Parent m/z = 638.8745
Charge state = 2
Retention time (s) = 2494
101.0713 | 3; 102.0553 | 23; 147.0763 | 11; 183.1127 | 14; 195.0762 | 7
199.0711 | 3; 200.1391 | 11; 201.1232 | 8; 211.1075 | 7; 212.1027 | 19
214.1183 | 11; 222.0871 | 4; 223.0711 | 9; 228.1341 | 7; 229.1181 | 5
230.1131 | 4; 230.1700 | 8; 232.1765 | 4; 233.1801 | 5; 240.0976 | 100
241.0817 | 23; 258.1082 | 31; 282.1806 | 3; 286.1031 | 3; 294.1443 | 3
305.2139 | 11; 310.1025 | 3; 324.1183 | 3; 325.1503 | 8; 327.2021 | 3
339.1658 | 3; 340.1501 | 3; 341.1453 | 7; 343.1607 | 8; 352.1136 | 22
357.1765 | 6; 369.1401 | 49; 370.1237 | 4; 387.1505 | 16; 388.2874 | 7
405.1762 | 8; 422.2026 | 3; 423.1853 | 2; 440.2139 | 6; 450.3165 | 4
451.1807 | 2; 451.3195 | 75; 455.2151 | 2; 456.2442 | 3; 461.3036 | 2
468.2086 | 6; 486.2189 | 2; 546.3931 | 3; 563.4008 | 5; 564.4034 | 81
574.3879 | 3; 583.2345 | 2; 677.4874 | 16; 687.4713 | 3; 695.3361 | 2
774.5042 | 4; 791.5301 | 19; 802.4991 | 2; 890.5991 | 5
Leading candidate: EQEVNILK[TMTpro] [99%]
Modifications: a TMTpro tag on K8
Molecular formula: C50[13C]7H98N12[15N]2O18
Theoretical neutral mass: 1275.7359 Da
Mass error: -1.1 ppm
Bonds covered: 6 of 7
Protein match: Myosin-9 (MYH9, P35579)
Residues: 1166-1173
Organism: Homo sapiens
Observed mass: 1275.734 Da
Peak annotations:
ion	m/z
b2-H2O	240.10
y2	564.40
y1	451.32
b3-H2O	369.14
b2	258.11
a1	102.06
b2-NH3	241.08
y4	791.53
y3	677.49
b3	387.15
cleaved tag	305.21
NI-CO internal	200.14
VN internal	214.12
EV-CO internal	201.12
EVN internal	343.16
EVN-H2O internal	325.15
EV-H2O internal	211.11
NI internal	228.13
QEV internal	357.18
b4-H2O	468.21
y5	890.60
EV internal	229.12
b3-NH3	370.12
a2	230.11
y4-NH3	774.50
Q immonium	101.07
QEV-H2O internal	339.17
VNI internal	327.20
y2-H2O	546.39
EVNI internal	456.24
b6-H2O	695.34
b4	486.22
b5-NH3	583.23

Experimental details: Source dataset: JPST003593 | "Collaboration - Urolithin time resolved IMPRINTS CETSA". Derived from Homo sapiens. Conditions of this sample: strain: HEK293; material: cells; fraction: 2. The peptides result from digestion with trypsin. The instrument was Q Exactive, and the fragmentation method was HCD.